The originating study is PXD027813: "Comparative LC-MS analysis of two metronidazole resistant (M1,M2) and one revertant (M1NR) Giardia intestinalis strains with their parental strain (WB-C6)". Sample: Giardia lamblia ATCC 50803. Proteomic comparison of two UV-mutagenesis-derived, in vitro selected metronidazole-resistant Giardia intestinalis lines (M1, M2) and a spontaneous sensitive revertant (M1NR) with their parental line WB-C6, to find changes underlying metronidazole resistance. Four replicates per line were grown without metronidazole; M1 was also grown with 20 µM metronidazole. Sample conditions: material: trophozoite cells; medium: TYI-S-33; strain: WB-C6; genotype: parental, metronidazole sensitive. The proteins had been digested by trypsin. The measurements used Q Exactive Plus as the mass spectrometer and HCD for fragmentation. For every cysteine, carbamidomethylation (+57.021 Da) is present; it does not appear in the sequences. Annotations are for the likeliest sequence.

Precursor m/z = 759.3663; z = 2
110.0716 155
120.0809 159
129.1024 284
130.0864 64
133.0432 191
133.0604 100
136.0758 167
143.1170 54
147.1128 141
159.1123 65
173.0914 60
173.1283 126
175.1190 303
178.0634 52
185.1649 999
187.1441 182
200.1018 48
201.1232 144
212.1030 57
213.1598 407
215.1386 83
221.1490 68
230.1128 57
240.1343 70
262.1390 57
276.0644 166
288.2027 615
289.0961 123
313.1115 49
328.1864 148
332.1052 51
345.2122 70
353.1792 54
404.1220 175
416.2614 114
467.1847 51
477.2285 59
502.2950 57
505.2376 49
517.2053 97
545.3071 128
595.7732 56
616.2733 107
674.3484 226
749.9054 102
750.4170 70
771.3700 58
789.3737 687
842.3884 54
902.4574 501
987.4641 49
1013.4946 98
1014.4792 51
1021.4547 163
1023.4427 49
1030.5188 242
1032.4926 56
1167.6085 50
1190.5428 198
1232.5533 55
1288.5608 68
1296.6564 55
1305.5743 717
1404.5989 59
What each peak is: 175.12 is y1+ +R | 288.20 is y2+ +L | 416.26 is y3+ +Q | 545.31 is y4+ +E | 674.35 is y5+ +E | 789.37 is y6+ +D | 902.46 is y7+ +I | 1030.52 is y8+ +Q | 1190.54 is y9+ +C | 595.77 is y9++ | 1305.57 is y10+ +D | 213.16 is b2+ +IV | 328.19 is b3+ +D | 616.27 is b5+ +CQ | 771.37 is y6-H2O+ | 1013.49 is y8-NH3+ | 185.16 is a2+ | 276.06 is internal-DC | 289.10 is internal-CQ | 404.12 is internal-DCQ | 517.21 is internal-DCQI | 133.04 is immonium C(cam)
First choice: IVDCQIDEEQLR 0.99
Modified residues: only the fixed ones; Backbone bonds with an ion: 10 of 11; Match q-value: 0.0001; Species: Giardia intestinalis; Precursor neutral mass: 1516.718 Da; Residues the ladder does not order: I1-V2